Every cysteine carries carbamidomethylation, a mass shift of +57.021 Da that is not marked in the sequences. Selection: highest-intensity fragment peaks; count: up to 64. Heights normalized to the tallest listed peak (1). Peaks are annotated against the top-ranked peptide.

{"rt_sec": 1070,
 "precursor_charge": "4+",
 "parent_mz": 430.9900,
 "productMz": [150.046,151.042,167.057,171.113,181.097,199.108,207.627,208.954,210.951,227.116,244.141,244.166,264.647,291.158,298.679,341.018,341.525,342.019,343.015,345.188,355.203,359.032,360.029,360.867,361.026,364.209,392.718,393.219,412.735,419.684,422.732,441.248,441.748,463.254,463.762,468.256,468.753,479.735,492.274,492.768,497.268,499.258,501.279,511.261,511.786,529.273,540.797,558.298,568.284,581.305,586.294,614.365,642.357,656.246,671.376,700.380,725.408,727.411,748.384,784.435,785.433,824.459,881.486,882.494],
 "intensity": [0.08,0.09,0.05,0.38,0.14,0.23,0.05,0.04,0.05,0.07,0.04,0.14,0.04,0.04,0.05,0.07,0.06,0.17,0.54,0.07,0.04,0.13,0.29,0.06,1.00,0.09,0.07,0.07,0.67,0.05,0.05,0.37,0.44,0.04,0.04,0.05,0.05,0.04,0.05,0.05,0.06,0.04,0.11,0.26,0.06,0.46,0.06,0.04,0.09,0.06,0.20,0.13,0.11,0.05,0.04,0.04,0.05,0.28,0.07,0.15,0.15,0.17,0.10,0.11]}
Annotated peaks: no ion series assigned
Top candidate: no peptide assigned
Observed mass: 1719.931 Da

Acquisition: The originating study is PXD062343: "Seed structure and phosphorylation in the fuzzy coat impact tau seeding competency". The sample analysed here came from Homo sapiens. Conditions of this sample: treatment: GSK3 beta + SAPK4 (MAPK13) + CK1 delta kinases. The peptides come from proteins digested with trypsin. Instrument used: Orbitrap Exploris 480. Fragmentation used: HCD.